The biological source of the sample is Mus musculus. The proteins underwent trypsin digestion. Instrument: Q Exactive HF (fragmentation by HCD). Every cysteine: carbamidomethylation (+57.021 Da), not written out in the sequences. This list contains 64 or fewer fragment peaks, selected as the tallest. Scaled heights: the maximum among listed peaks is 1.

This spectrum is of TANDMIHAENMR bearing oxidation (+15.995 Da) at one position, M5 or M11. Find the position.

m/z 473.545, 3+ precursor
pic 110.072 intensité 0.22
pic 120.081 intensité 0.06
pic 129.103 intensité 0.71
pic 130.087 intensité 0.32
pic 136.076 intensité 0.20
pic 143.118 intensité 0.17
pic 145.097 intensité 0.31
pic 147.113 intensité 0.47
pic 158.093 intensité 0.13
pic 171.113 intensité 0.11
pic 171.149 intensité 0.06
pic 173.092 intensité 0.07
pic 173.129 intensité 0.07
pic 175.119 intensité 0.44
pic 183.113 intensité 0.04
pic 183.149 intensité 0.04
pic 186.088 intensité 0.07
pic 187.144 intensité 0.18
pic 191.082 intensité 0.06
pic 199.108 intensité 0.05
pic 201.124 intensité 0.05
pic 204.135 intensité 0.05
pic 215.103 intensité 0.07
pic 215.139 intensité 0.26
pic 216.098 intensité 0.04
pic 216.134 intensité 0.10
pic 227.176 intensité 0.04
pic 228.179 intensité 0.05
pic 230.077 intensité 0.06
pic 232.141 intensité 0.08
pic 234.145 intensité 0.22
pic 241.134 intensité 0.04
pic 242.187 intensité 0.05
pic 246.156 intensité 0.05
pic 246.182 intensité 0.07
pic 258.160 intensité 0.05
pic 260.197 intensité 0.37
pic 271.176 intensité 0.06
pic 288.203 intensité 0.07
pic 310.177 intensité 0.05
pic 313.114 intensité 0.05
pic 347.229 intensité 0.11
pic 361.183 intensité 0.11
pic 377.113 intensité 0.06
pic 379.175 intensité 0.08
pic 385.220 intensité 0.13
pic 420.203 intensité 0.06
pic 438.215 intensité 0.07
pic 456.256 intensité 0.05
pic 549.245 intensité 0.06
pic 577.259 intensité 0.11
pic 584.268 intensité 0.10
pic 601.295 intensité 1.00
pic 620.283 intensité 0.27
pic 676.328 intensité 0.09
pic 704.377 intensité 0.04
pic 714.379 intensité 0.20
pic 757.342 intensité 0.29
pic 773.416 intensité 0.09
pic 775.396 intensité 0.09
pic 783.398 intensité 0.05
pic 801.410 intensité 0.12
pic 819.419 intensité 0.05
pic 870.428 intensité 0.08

The assignment to M5 agrees with y5 at 620.283, y6 at 757.342 and y7 at 870.428, while the assignment to M11 does not. The site is M5: TANDM[+15.9949]IHAENMR.

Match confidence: almost certain
Matched peaks:
| m/z | ion |
|---|---|
| 175.119 | y1 |
| 145.097 | a2 |
| 757.342 | y6 |
| 620.283 | y5 |
| 110.072 | immonium H |
| 158.093 | y1-17 |
| 870.428 | y7 |
| 379.175 | y6(2+) |
| 173.092 | b2 |
| 377.113 | int. NDM[+15.9949] |
| 420.203 | y3 |
| 549.245 | y4 |
Apparently also in the isolation window: RIDTDLSK/2 at m/z 474.26, with y1 147.113, y2 234.145, y3 347.229, b3 385.220, b5 601.295, b6 714.379, b7 801.410